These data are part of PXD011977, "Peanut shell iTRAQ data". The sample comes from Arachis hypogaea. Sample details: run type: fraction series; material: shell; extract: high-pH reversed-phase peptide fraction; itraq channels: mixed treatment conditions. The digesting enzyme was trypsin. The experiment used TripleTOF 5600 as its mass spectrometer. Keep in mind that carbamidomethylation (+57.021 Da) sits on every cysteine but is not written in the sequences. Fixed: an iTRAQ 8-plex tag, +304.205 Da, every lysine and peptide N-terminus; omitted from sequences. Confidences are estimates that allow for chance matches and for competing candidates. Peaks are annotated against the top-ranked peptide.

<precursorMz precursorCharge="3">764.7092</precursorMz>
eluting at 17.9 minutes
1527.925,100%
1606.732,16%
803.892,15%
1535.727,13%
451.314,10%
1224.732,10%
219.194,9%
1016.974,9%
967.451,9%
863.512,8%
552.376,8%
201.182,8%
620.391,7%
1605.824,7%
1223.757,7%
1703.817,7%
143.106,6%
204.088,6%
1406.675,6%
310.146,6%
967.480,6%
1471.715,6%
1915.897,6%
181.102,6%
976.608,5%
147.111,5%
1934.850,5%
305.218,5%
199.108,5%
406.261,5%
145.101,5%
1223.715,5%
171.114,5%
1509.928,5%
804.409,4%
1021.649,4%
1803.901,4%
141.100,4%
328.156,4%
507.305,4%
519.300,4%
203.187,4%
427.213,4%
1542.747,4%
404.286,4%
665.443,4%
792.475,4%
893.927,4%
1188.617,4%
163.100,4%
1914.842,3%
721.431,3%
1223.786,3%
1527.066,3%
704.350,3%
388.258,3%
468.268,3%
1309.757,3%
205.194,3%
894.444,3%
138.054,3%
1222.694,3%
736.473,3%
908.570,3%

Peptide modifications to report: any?
Yes, the peptide bears oxidation on M9.

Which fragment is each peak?
404.286 -> b1 +V | 519.300 -> b2 +D | 1188.617 -> b8 | 1406.675 -> b10 +M[Oxidation]A | 1535.727 -> b11 +E | 803.892 -> b12^2 +A | 1703.817 -> b13 +P | 967.451 -> b15^2 +TE | 1016.974 -> b16^2 +V | 893.927 -> b14-H2O^2 | 1915.897 -> b15-H2O

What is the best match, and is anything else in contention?
* VDRPADETM[Oxidation]AEAPTEVIGA, confident, 99%

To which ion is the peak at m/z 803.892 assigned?
The signal at m/z 803.892 corresponds to b12^2, namely the first 12 residues (VDRPADETMAEA), charge 2+.

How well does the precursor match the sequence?
Taking 764.7159 as the calculated m/z, the error equals -8.7 ppm.

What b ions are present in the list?
b1, b2, b8, b10, b11, b12, b13, b15 and b16.

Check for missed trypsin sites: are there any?
It has none.